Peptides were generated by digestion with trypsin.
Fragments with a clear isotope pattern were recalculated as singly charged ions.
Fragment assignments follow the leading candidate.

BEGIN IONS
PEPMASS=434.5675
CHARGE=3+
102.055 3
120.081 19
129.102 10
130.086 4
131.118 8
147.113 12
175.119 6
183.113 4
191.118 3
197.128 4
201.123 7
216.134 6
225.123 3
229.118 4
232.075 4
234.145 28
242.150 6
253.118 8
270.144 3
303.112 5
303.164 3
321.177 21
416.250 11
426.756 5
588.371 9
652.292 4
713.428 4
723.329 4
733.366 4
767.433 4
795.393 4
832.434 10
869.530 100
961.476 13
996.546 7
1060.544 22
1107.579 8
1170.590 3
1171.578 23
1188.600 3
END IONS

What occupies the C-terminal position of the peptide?
K, lysine.

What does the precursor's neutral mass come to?
1300.681 Da, obtained as 3 × (m/z − 1.00728).

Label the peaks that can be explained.
y1 +K (147.113), y6 (733.366), y7 +V (832.434), y8 +E (961.476), y9 +V (1060.544), y10 +Q (1188.600), b2 +LQ (242.150), y1-H2O (129.102), y1-NH3 (130.086), y9-CH4SO (996.546), y10-H2O (1170.590), y10-NH3 (1171.578), b2-NH3 (225.123), imm(E) (102.055)

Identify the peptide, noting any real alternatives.
LQVEVARPM[+15.9949]DK
ID confidence: 99%
Alternatives: none

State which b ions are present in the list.
b2.

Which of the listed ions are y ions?
y1, y6, y7, y8, y9 and y10.